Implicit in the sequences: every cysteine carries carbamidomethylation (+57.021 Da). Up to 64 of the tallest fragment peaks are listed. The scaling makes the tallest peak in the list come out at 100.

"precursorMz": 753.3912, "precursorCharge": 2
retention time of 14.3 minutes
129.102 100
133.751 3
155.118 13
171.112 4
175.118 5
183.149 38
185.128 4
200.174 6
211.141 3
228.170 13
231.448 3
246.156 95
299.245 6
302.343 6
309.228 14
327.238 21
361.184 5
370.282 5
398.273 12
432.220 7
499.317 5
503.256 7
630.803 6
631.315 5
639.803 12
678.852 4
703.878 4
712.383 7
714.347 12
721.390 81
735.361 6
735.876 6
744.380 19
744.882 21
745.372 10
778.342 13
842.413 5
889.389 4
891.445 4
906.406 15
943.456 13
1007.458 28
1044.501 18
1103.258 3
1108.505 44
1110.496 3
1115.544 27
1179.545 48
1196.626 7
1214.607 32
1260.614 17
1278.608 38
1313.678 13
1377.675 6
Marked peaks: y1+ +R at 175.118 | y2+ +A at 246.156 | y3+ +D at 361.184 | y4+ +A at 432.220 | y5+ +A at 503.256 | y6+ +Q at 631.315 | y7+ +M[+15.9949] at 778.342 | y8+ +Q at 906.406 | y9+ +T at 1007.458 | y10+ +T at 1108.505 | y11+ +A at 1179.545 | y12+ +V at 1278.608 | y12++ at 639.803 | y13+ +V at 1377.675 | b2+ +KV at 228.170 | b3+ +V at 327.238 | b4+ +A at 398.273 | b5+ +T at 499.317 | b12+ at 1260.614 | y7-CH4SO+ at 714.347 | y8-CH4SO+ at 842.413 | y8-NH3+ at 889.389 | y9-CH4SO+ at 943.456 | y10-CH4SO+ at 1044.501 | y11-CH4SO+ at 1115.544 | y12-CH4SO+ at 1214.607 | y12-H2O++ at 630.803 | y13-CH4SO+ at 1313.678 | b2-NH3+ at 211.141 | b3-H2O+ at 309.228 | b12-CH4SO+ at 1196.626 | a2+ at 200.174 | a3+ at 299.245 | a4+ at 370.282 | p-CH4SO++ at 721.390 | p-H2O++ at 744.380 | p-NH3++ at 744.882 | int VA at 171.112
Hits:
* KVVATTQM[+15.9949]QAADAR (99%)
Modified residues: oxidation on M8; Elemental formula: C61H108N20O22S; Calculated monoisotopic mass: 1504.7668 Da; Precursor error: +0.7 ppm; Intensity explained: 76%; Backbone bonds with an ion: 13 of 13; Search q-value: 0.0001; Observed mass: 1504.768 Da

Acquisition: The digest was prepared with trypsin.